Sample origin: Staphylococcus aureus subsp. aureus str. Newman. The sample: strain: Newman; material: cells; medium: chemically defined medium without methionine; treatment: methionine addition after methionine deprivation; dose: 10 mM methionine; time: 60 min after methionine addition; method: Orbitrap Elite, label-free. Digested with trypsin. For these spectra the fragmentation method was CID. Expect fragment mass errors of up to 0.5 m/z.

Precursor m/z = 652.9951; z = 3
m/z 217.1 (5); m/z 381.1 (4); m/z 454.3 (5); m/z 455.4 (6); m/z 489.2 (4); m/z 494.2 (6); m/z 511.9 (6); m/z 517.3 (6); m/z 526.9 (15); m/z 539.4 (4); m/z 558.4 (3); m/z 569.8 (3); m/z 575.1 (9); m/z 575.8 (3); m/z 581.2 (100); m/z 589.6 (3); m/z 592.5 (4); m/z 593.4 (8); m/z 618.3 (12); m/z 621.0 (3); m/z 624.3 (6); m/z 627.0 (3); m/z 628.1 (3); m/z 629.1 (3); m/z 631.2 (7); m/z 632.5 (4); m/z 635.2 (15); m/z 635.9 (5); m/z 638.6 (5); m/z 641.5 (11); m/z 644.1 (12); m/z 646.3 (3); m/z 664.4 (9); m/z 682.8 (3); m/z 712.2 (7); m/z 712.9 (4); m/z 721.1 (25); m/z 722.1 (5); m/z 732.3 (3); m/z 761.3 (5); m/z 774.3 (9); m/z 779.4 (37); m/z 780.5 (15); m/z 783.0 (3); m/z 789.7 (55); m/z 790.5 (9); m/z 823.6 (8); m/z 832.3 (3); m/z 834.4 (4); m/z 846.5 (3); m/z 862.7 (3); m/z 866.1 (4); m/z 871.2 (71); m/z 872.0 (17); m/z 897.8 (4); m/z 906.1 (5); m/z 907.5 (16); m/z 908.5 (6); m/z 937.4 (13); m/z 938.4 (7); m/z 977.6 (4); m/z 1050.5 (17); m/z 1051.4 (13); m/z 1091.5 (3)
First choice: SEYHEQYLKDAVLSFK
Posterior probability: 0.99
Mods: none; Monoisotopic mass: 1955.9629 Da; Error: +0.3 ppm; Intensity explained: 64%; Cleavages seen: 12 of 15; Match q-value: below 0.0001; Protein match: 5-methyltetrahydropteroyltriglutamate--homocysteine methyltransferase (metE, A6QE38); Location: 600-615; Organism: Staphylococcus aureus
Assigned peaks: y14^3 or b9-H2O^2 581.2, y14^2 871.2, y13^2 789.7, y7 779.4, y12^2 721.1, b8 1050.5, y8 907.5, y7 13C 780.5, b7 937.4, b8 13C 1051.4, b6 774.3, y6 664.4, y5 593.4, b7 13C 938.4, y4 494.2, y8 13C 908.5, b2 217.1, y8^2 454.3, y3 381.1, y10^2 592.5, b11^2 682.8, b5 646.3, b12^2 732.3